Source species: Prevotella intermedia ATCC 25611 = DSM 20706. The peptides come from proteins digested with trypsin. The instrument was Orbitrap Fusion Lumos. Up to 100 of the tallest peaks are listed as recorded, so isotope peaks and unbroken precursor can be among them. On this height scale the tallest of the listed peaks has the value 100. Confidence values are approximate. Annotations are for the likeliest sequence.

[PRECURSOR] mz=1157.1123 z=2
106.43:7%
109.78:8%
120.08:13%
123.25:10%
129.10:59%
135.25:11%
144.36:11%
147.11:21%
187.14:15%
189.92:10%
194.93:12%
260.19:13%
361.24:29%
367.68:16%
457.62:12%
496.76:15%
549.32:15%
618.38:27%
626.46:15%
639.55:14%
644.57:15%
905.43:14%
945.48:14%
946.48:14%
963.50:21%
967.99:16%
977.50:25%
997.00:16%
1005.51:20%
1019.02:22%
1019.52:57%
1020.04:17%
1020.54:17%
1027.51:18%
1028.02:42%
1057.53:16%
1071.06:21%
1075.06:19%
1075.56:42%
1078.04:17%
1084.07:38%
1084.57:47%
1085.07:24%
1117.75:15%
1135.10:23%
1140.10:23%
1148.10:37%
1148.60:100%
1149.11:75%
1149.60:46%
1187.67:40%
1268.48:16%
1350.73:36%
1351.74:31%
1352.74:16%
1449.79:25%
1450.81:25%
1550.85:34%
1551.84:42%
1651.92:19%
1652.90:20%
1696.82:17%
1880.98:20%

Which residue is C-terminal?
Lysine, symbol K.

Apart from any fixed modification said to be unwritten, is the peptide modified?
None to report.

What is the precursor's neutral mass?
That works out to 2312.210 Da: (m/z − 1.00728) × 2.

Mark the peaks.
120.08 → F immonium
129.10 → y1-H2O
147.11 → y1
260.19 → y2
361.24 → y3
618.38 → y6
945.48 → b9-H2O
946.48 → b9-H2O+i
963.50 → b9
967.99 → b18-H2O(2+)
1019.02 → b19-NH3(2+)
1019.52 → y19(2+)
1027.51 → b19(2+)
1028.02 → b19(2+)+i
1075.06 → b20-H2O(2+)
1075.56 → b20-NH3(2+)
1084.07 → b20(2+)
1084.57 → b20(2+)+i
1085.07 → b20(2+)+2i
1148.10 → p-H2O(2+)
1148.60 → p-NH3(2+)
1149.11 → p-NH3(2+)+i
1149.60 → p-NH3(2+)+2i
1187.67 → y11
1350.73 → y12
1351.74 → y12+i
1352.74 → y12+2i
1449.79 → y13
1550.85 → y14
1551.84 → y14+i
1651.92 → y15

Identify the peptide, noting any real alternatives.
  FKGTNNTTVYGNRIEGTVTIK [99%]

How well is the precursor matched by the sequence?
A theoretical m/z of 1157.1135 puts the error at -1.0 ppm.

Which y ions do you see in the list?
y1, y2, y3, y6, y11, y12, y13, y14, y15 and y19.